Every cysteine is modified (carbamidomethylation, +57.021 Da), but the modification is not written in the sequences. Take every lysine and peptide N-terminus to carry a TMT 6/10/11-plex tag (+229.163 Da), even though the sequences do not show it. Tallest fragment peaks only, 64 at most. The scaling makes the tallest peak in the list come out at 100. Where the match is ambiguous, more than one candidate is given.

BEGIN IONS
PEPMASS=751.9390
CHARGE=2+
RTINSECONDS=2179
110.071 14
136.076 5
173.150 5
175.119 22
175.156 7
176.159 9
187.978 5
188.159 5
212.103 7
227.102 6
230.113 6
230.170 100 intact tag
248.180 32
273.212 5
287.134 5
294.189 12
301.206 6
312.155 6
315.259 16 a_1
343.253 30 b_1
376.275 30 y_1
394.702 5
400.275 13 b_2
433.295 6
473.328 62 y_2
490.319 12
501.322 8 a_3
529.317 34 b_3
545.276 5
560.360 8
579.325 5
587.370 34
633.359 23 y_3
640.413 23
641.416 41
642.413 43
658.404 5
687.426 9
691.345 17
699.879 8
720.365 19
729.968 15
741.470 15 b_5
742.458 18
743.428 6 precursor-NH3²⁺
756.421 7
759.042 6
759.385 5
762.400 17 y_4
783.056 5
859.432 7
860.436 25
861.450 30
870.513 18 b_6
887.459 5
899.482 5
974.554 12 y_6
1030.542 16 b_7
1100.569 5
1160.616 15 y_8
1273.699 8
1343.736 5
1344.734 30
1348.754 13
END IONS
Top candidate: LGEIVECPK (99%)
Modifications: only the fixed ones | Monoisotopic mass: 1501.8580 Da | Mass error: +3.6 ppm | Intensity explained: 41% | Backbone bonds with an ion: 7 of 8 | Source protein: CoA transferase (DQK91_08025, A0A6P1ZKA2) | Species: Oceanidesulfovibrio marinus | Observed mass: 1501.863 Da

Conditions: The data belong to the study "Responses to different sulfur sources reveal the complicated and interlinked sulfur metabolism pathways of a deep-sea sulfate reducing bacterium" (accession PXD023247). Organism(s): Oceanidesulfovibrio marinus. Sample conditions: run type: fraction series; strain: CS1; material: cells. Enzyme: trypsin. The instrument in this experiment was Q Exactive Plus; ions were fragmented by HCD.